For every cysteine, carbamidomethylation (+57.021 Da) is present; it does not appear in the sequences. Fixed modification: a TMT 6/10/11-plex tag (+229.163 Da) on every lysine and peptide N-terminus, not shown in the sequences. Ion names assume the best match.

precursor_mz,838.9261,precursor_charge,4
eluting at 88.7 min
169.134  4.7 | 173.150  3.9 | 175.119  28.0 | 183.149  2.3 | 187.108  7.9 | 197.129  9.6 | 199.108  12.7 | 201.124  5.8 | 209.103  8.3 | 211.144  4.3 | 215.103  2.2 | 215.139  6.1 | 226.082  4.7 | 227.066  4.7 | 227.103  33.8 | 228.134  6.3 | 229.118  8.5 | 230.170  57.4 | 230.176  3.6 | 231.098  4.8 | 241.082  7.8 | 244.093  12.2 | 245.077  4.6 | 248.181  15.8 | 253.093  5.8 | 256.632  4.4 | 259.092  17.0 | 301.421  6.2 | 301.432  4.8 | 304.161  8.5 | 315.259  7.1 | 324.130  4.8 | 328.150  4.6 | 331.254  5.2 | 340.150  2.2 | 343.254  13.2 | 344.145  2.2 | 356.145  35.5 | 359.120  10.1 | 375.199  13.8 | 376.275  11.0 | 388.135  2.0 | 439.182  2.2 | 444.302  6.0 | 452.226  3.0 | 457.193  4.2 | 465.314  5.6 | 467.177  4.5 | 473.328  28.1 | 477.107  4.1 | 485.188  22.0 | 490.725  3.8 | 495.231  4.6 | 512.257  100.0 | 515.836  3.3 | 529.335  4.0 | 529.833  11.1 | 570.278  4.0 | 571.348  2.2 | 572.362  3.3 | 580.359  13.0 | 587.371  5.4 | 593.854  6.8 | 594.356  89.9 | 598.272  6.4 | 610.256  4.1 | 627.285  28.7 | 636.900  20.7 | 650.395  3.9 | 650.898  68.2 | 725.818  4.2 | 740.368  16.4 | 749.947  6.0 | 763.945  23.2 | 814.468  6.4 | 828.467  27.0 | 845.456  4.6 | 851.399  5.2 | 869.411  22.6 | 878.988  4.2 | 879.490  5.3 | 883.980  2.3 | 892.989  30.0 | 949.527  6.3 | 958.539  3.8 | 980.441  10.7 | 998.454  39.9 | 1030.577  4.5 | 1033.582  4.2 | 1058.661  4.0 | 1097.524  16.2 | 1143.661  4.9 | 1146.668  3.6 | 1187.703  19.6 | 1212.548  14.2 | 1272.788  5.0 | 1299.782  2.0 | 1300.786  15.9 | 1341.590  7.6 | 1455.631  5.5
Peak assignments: y1 = 175.119, internal IP-CO = 183.149, internal DV-CO = 187.108, internal PE-CO = 199.108, internal VE-CO = 201.124, internal HA = 209.103, internal IP = 211.144, internal DV = 215.103, internal NE-H2O = 226.082, internal ED-H2O = 227.066, internal PE = 227.103, internal LN = 228.134, internal VE = 229.118, cleaved tag = 230.170, internal EE-CO = 231.098, internal EE-H2O = 241.082, internal NE = 244.093, internal ED = 245.077, internal DH = 253.093, y4²⁺ = 256.632, internal EE = 259.092, y2 = 304.161, a1 = 315.259, internal DHA = 324.130, b1 = 343.254, internal EDV = 344.145, internal PEE = 356.145, internal NED = 359.120, y3 = 375.199, internal EEE = 388.135, b2 = 444.302, b4²⁺ = 465.314, internal PEEE = 485.188, y8-H2O²⁺ = 490.725, y4-NH3 = 495.231, y4 = 512.257, b5²⁺ = 529.833, b3 = 572.362, internal TQK = 587.371, b6²⁺ = 594.356, internal PEEEL = 598.272, y5-NH3 = 610.256, y5 = 627.285, b7²⁺ = 650.898, y6 = 740.368, b9²⁺ = 763.945, b10²⁺ = 828.467, y7-H2O = 851.399, y7 = 869.411, b11-H2O²⁺ = 883.980, b11²⁺ = 892.989, b12²⁺ = 949.527, y8-H2O = 980.441, y8 = 998.454, b5 = 1058.661, y9 = 1097.524, b6 = 1187.703, y10 = 1212.548, a7 = 1272.788, b7 = 1300.786, y11 = 1341.590, y12 = 1455.631
Peptide matches:
1) LTQKEEIPEEELNEDVEEIDHAER	99%
PTMs: only the fixed ones; Chemical formula: C137[13C]8H232N34[15N]2O54; Calculated mass: 3351.6724 Da; Error: +0.9 ppm; Share of listed intensity explained: 81%; Bond coverage: 22 of 23; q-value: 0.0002; Organism: Mus musculus; Order not shown by the fragments: P8-E9

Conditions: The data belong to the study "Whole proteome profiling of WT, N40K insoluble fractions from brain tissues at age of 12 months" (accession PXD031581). Organism of origin: Mus musculus. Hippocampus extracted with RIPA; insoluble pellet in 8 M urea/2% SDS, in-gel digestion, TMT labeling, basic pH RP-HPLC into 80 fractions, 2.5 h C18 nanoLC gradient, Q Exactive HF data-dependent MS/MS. The sample: run type: fraction series; material: hippocampus; time: 12 months of age; extract: RIPA-insoluble fraction (8 M urea, 2% SDS); tmt mix: wild type and N40K transgenic; fraction: 28. Enzyme used for proteolysis: trypsin. Recorded with HCD fragmentation (instrument: Q Exactive HF).